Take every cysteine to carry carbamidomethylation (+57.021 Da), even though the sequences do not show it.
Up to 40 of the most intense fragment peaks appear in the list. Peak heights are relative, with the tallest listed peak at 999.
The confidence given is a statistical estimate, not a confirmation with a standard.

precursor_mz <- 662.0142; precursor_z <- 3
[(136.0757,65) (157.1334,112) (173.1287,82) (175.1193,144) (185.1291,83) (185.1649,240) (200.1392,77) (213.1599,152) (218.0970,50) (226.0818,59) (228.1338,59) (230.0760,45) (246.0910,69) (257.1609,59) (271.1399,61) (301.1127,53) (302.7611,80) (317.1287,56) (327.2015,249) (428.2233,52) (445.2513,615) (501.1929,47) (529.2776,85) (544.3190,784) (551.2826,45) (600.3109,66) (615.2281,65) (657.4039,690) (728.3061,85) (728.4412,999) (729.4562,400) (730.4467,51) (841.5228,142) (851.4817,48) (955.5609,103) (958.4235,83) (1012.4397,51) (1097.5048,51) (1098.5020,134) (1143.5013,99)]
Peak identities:
157.13,internal-IA-CO
175.12,y1
185.13,internal-IA
185.16,a2
200.14,internal-LN-CO
213.16,b2
218.10,internal-NM-CO
228.13,internal-LN
230.08,internal-ND
246.09,internal-NM
257.16,y2-NH3
271.14,internal-VGN
301.11,internal-NDA
317.13,internal-NMA
327.20,b3
428.22,y4-NH3
445.25,y4
529.28,b5
544.32,y5
600.31,b6
657.40,y6
728.44,y7
841.52,y8
955.56,y9
958.42,b9
1012.44,b10-NH3
1143.50,b11
Peptide call: VLNMAAENDANIAIVGNVR - 99%
PTMs: none | Chemical formula: C83H142N26O28S | Theoretical neutral mass: 1983.0208 Da | Share of listed intensity explained: 81% | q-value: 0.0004 | Stretches of unproven order: V1-L2, M4-A5, E7-D9, G16-V18

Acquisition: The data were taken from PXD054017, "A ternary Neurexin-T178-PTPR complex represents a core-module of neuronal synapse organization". Species listed for the study: Mus musculus and Rattus norvegicus. The peptides result from digestion with trypsin.